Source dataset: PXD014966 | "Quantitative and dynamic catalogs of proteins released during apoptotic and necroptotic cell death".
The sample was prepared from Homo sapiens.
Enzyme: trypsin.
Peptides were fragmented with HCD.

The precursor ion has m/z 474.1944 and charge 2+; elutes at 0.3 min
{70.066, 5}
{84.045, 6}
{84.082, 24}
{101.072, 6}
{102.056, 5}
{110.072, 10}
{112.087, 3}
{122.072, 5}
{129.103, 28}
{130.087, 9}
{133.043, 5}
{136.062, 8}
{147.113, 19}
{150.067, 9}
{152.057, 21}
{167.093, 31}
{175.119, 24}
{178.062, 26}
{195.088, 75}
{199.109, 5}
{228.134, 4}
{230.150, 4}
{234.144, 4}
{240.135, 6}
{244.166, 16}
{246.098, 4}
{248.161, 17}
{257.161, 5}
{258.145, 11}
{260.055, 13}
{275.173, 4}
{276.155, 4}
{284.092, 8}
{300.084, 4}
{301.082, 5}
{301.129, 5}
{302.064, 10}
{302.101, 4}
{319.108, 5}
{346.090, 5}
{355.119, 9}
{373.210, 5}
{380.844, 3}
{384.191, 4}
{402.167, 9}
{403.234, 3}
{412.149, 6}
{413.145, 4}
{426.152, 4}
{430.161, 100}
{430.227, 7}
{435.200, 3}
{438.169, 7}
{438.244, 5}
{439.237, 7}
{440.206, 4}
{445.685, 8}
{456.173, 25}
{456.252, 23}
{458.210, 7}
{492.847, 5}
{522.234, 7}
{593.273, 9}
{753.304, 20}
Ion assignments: 147.113: y1 +K, 275.173: y2 +Q, 435.200: y3 +C(+57.02), 522.234: y4 +S, 593.273: y5 +A, 753.304: y6 +C(+57.02), 445.685: y7++ +H, 195.088: b2 +GH, 355.119: b3 +C(+57.02), 426.152: b4 +A, 129.103: y1-H2O, 130.087: y1-NH3, 257.161: y2-H2O, 258.145: y2-NH3, 167.093: a2, 319.108: int(C(+57.02)AS), 84.045: Q-NH3 immonium, 84.082: K-NH3 immonium, 101.072: Q immonium, 110.072: H immonium, 133.043: C(cam) immonium
ID: GHC(+57.02)ASC(+57.02)QK [0.99]
Elemental formula: C35H58N14O13S2; Monoisotopic mass: 946.3749 Da; Mass error: -0.7 ppm; Intensity explained: 40%; Backbone bonds with an ion: 7 of 7; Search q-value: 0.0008; Protein: Leupaxin (LPXN, O60711); Position in protein: 150-157; Observed mass: 946.374 Da